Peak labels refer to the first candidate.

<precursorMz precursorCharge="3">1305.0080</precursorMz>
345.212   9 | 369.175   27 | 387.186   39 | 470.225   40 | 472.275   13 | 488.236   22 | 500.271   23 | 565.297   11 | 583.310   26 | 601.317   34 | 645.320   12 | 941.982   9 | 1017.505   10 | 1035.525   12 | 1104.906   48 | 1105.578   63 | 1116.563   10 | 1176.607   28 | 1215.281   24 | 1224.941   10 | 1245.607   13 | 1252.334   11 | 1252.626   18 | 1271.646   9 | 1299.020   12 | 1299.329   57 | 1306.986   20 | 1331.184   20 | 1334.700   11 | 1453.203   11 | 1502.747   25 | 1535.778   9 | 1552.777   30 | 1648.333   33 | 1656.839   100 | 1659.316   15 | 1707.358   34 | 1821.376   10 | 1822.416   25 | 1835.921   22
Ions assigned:
345.212  y3 +TPK
645.320  y6 +NGE
1017.505  y9 +MLQ
1116.563  y10 +V
1245.607  y11 +E
1656.839  y28 2+
1707.358  y29 2+ +T
387.186  b4
500.271  b5 +L
601.317  b6 +T
1334.700  b23 2+
1648.333  y28-NH3 2+
369.175  b4-H2O
583.310  b6-H2O
472.275  a5
1299.329  parent-NH3 3+
Match: SAIDLTPIVVEDKEEKKEEEEKKEVMLQNGETPK
Certainty: tentative
Measured neutral mass: 3912.002 Da

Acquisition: The origin of the sample is Homo sapiens. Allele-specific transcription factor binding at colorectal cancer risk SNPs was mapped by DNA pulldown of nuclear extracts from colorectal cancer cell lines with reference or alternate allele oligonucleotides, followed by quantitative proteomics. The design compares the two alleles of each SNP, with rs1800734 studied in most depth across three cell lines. Sample details: strain: LoVo. Protein cleavage by trypsin. Precursors were fragmented using HCD.